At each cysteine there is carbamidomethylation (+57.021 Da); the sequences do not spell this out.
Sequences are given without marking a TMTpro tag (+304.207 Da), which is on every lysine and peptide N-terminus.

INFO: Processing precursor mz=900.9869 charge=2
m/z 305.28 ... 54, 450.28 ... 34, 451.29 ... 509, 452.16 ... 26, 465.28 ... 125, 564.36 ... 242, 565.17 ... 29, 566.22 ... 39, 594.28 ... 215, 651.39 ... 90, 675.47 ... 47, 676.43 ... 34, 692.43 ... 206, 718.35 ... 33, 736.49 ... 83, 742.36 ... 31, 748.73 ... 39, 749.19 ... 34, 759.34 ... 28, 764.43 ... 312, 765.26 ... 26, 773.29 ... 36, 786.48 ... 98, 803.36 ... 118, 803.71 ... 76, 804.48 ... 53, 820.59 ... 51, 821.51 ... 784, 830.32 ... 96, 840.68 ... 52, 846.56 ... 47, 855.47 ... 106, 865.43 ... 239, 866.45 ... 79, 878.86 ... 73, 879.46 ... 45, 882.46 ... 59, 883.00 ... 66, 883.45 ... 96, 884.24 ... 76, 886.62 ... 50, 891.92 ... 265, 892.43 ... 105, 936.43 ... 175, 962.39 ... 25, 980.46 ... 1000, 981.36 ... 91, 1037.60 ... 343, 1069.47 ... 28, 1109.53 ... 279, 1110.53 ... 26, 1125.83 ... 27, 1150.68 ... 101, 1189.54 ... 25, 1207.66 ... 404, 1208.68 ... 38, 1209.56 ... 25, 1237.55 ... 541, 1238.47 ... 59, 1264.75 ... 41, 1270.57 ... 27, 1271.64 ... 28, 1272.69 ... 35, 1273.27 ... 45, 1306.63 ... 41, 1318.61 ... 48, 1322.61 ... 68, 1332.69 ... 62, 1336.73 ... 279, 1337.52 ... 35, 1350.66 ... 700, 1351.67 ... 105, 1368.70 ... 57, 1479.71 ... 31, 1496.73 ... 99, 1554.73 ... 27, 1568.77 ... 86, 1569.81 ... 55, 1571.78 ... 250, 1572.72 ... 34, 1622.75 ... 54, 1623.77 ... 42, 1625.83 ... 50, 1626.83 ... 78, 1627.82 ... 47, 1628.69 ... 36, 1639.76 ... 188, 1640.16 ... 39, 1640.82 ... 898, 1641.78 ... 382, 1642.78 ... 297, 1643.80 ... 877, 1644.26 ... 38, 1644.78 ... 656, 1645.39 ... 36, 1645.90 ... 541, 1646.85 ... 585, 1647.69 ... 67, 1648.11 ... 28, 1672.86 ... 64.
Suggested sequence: CEGLTDEQLK
Confidence: 99%
Could also be: n/a
Modified residues: only the fixed ones | Chemical formula: C64[13C]14H131N15[15N]4O26S | Mass error: +0.4 ppm | Backbone bonds with an ion: 9 of 9 | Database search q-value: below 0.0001 | Precursor neutral mass: 1799.959 Da | Residues whose order the peaks leave open: none
Peak annotations:
451.29,y_1
564.36,y_2
692.43,y_3
821.51,y_4
936.43,y_5
1037.60,y_6
1150.68,y_7
1207.66,y_8
1336.73,y_9
465.28,b_1
594.28,b_2
651.39,b_3
764.43,b_4
865.43,b_5
980.46,b_6
1109.53,b_7
1237.55,b_8
1350.66,b_9
675.47,y_3-17
1318.61,y_9-18
962.39,b_6-18
1332.69,b_9-18
566.22,a_2
736.49,a_4
1322.61,a_9
891.92,precursor-18^2
452.16,y_1+i
565.17,y_2+i
765.26,b_4+i
866.45,b_5+i
981.36,b_6+i
1110.53,b_7+i
1208.68,y_8+i
1238.47,b_8+i
1351.67,b_9+i

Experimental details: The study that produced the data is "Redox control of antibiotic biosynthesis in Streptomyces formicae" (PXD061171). The material is from Streptomyces formicae. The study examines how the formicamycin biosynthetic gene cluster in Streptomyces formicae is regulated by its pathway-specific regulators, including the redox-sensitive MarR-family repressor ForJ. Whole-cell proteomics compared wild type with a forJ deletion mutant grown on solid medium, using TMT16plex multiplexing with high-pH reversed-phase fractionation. The digesting enzyme was trypsin. Recorded with CID fragmentation (instrument: Orbitrap Eclipse). Fragments were measured at unit resolution, so match them within 0.5 m/z.